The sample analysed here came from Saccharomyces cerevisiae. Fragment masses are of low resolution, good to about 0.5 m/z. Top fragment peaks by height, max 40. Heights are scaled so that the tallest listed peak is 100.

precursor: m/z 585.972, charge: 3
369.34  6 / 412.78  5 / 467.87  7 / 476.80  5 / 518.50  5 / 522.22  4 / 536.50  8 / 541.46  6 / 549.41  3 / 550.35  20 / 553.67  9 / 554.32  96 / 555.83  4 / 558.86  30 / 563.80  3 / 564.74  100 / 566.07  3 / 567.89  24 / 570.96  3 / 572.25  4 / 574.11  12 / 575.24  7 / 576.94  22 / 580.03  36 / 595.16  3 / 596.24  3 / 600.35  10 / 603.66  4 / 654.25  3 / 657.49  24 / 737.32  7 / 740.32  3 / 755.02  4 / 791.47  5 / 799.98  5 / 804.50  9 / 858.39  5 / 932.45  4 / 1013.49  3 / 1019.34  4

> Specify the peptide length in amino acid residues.
It has 13 residues.

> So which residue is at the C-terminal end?
Arginine, R.

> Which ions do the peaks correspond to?
b5++ = 369.34, b6++ = 412.78, b8++ = 550.35, p-H2O+++ = 580.03, b4 = 600.35, y5 = 657.49, b12++ = 791.47, y6 = 804.50, y7 = 932.45

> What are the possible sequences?
- [TMT6plex]-VASLHSQM[Oxidation]PQQER, probability 0.99